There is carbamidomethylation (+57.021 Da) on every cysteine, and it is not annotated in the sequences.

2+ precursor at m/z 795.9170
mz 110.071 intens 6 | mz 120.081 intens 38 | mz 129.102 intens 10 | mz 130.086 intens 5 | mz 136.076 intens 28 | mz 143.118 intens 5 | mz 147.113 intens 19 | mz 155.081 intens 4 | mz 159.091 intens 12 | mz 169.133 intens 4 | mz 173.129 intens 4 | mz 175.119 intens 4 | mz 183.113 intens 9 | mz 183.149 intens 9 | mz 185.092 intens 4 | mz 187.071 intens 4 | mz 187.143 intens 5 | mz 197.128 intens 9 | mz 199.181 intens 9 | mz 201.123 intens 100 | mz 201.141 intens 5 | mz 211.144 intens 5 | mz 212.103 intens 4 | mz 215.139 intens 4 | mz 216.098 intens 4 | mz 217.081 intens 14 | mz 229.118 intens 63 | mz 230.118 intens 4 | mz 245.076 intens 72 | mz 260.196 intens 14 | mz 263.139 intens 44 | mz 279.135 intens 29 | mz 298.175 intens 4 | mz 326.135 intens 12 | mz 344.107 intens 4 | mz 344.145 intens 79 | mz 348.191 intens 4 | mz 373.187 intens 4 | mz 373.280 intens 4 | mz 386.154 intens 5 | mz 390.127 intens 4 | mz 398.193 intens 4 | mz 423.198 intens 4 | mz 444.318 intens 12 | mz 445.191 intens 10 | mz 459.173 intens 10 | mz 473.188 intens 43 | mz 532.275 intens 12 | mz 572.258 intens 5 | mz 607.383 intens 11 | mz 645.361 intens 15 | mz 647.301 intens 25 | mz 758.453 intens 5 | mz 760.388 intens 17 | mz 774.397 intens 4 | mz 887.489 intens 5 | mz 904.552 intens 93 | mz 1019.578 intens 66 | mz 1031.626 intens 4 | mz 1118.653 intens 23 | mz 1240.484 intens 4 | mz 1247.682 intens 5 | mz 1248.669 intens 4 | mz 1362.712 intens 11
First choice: DLDEVDPSLYAILK
Chance of being right: 99%
Monoisotopic mass: 1589.8189 Da | Precursor error: +0.4 ppm | Share of listed intensity explained: 70% | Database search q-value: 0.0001 | Measured neutral mass: 1589.819 Da | Residues the ladder does not order: D1-L2, P7-L9
Interpreted peaks: 129.102 y1-H2O, 130.086 y1-NH3, 136.076 imm. Y, 147.113 y1, 185.092 internal PS, 201.123 a2, 217.081 internal DE-CO, 229.118 b2, 245.076 internal DE, 260.196 y2, 298.175 internal PSL, 326.135 b3-H2O, 344.145 b3, 348.191 internal LYA, 373.280 y3, 444.318 y4, 445.191 a4, 459.173 internal DEVD, 473.188 b4, 532.275 internal PSLYA, 572.258 b5, 607.383 y5, 645.361 internal PSLYAI, 904.552 y8, 1019.578 y9, 1118.653 y10, 1247.682 y11, 1362.712 y12

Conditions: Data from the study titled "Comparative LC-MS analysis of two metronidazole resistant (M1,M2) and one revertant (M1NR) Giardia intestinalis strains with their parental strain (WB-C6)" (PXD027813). Source organism: Giardia lamblia ATCC 50803. Trophozoites grown to 80% confluence in TYI-S-33, PBS-washed pellets lysed in octyl glucopyranoside/6 M urea, reduced, alkylated, on-filter trypsin digest; label-free 150 min C18 reversed-phase gradient on Q Exactive Plus Orbitrap. Conditions of this sample: material: trophozoite cells; medium: TYI-S-33; strain: WB-C6; genotype: parental, metronidazole sensitive. The proteins were cleaved with trypsin. MS2 spectra: HCD, acquired on Q Exactive Plus.